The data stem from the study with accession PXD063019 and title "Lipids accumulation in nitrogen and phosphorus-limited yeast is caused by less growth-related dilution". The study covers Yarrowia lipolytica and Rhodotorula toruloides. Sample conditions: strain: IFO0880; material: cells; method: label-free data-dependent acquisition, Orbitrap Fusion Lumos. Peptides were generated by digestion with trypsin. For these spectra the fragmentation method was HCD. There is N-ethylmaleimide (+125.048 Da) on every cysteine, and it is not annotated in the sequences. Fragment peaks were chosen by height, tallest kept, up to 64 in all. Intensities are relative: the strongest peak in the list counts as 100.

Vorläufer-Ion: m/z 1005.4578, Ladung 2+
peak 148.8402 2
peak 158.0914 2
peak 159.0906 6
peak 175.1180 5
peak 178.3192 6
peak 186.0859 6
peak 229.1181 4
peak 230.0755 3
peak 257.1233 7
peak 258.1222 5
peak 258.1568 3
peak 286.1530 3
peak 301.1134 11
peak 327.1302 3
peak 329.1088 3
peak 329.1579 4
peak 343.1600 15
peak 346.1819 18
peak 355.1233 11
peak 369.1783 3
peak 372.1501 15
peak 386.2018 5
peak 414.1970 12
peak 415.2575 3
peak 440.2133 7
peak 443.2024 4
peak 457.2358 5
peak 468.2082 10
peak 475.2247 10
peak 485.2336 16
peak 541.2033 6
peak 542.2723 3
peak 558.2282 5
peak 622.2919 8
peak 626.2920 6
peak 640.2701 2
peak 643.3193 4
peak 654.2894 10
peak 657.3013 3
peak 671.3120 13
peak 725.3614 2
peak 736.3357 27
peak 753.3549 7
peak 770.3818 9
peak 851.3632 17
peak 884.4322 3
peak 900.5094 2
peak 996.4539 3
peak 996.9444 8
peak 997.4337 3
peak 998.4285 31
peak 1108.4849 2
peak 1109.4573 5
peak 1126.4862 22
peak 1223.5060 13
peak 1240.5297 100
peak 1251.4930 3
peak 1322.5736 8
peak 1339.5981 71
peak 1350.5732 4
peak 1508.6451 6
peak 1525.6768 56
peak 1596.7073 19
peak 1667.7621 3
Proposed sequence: LDNAAWVNQFDNFEGNR (confidence 99%)
Backbone bonds with an ion: 14 of 16
Measured neutral mass: 2008.901 Da
Marked peaks: 158.09 y1-NH3; 159.09 imm(W); 175.12 y1; 186.09 int(NA); 229.12 b2; 230.08 int(DN); 257.12 int(NAA); 258.12 int(AW); 258.16 int(WV-CO); 286.15 int(WV); 301.11 int(DNA); 329.16 y3-NH3; 343.16 b3; 346.18 y3; 372.15 int(DNAA); 386.20 a4; 414.20 b4; 443.20 int(NAAW); 457.24 a5; 468.21 b5-NH3; 475.22 y4; 485.23 b5; 622.29 y5; 643.32 a6; 654.29 b6-NH3; 671.31 b6; 736.34 y6; 753.35 b7-NH3; 770.38 b7; 851.36 y7; 996.45 precursor-H2O^2; 996.94 precursor-NH3^2; 998.43 y8; 1108.48 y9-H2O; 1109.46 y9-NH3; 1126.49 y9; 1223.51 y10-NH3; 1240.53 y10; 1322.57 y11-NH3; 1339.60 y11; 1508.65 y12-NH3; 1525.68 y12; 1596.71 y13; 1667.76 y14